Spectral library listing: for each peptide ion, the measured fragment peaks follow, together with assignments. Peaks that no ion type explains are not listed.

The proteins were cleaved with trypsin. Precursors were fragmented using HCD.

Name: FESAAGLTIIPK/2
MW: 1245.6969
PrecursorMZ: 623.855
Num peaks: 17
143.118 15 int(GL-CO)
147.112 40 y1
159.076 13 int(SA)
171.113 12 int(GL)
215.139 12 int(LT)
226.155 9 y2-H2O
244.165 87 y2
249.122 100 a2
272.161 14 int(GLT)
277.118 51 b2
346.141 33 b3-H2O
357.248 14 y3
364.150 15 b3
741.491 32 y7
759.364 12 b8-H2O
812.537 18 y8
970.593 45 y10
Certainty: 0.99

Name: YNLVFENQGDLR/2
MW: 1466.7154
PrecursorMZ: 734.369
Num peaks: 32
175.119 8 y1
185.164 4 int(LV-CO)
200.139 4 int(NL-CO)
213.159 1 int(LV)
216.098 3 int(EN-CO)
228.134 4 int(NL)
244.092 1 int(EN)
247.144 1 int(VF)
250.118 5 a2
261.086 10 b2-NH3
277.118 2 int(FE)
278.113 96 b2
288.203 38 y2
327.201 4 int(NLV)
363.201 3 a3
373.186 3 b3-H2O
374.171 3 b3-NH3
391.158 2 int(FEN)
391.197 39 b3
460.250 6 y4
462.269 3 a4
490.267 3 b4
588.312 3 y5
685.327 1 y6-NH3
702.353 20 y6
813.388 1 y7-H2O
831.395 22 y7
961.445 4 y8-NH3
978.463 100 y8
1077.531 43 y9
1190.619 16 y10
1304.657 1 y11
Certainty: 0.99